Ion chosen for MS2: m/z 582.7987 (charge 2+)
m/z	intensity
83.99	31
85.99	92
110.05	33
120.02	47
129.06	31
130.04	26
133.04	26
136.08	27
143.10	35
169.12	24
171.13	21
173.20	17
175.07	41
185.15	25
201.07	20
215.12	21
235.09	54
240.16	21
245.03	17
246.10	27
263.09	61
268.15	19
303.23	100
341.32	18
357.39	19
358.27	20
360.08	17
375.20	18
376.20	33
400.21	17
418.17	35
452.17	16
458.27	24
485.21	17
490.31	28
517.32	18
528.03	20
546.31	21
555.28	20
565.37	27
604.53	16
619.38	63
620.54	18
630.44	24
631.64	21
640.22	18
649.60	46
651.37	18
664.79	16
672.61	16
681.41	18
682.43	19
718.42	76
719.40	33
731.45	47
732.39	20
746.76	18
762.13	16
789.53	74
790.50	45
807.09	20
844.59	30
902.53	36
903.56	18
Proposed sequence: DFLAVEDLSR
Chance of being right: 99%
Could also be: none
PTMs: none | Elemental formula: C51H81N13O18 | Calculated mass: 1163.5823 Da | Cleavages seen: 7 of 9 | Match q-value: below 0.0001 | From protein: Signal peptidase (TGRH88_040430, A0A7J6JYZ6) | Location: 1329-1338 | Protein's organism: Toxoplasma gondii
Explained peaks: imm L/I = 85.99; imm F = 120.02; y1 = 175.07; a2 = 235.09; b2 = 263.09; y3-NH3 or b3-H2O = 358.27; y3 = 375.20; b3 = 376.20; y4 = 490.31; b5 = 546.31; y5 = 619.38; y5 M+1 = 620.54; y6 = 718.42; y6 M+1 = 719.40; y7 = 789.53; y8 = 902.53

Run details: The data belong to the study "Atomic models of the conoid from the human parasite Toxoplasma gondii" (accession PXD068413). Sample from Toxoplasma gondii. Digest: trypsin. Measurements were performed with Orbitrap Eclipse as the instrument. The fragment scans are low resolution (about ±0.5 m/z).